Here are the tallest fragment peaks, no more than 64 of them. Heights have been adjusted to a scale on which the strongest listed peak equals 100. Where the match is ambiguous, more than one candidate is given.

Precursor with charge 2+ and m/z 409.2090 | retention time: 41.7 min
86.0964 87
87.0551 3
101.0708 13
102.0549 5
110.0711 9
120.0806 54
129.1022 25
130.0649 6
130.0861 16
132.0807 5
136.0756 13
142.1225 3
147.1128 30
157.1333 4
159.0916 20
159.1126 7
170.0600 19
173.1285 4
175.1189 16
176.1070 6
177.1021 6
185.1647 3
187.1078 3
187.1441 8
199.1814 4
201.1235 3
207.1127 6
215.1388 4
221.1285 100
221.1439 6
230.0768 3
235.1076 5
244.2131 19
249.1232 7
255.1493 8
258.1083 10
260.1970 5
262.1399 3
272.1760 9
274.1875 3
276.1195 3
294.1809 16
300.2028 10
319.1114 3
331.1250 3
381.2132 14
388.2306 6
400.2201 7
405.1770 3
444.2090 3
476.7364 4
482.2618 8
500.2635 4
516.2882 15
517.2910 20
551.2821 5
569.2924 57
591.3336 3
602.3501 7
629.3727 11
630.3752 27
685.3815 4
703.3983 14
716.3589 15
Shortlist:
1. TFSTSFK (prob. 0.99)
PTMs: none; Elemental formula: C38H56N8O12; Theoretical neutral mass: 816.4018 Da; Precursor error: +2.1 ppm; Intensity explained: 44%; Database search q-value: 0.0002; Protein's organism: Entamoeba histolytica
What each peak is:
y1+	147.1128
y2+	294.1809
y3+	381.2132
y4+	482.2618
y5+	569.2924
y6+	716.3589
b2+	249.1232
y1-H2O+	129.1022
y1-NH3+	130.0861
y5-H2O+	551.2821
a2+	221.1285
STS-H2O internal	258.1083
STS internal	276.1195
imm(F)	120.0806

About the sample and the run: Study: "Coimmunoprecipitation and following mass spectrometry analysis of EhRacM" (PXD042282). The specimen is from Entamoeba histolytica HM-1:IMSS. Recorded for this sample: strain: HM-1:IMSS; material: trophozoites; genotype: HA-EhRacM overexpression; treatment: DSP crosslinking; medium: BIS medium; extract: anti-HA co-immunoprecipitation eluate. Protease for the digest: trypsin. Instrument: Orbitrap Fusion Lumos.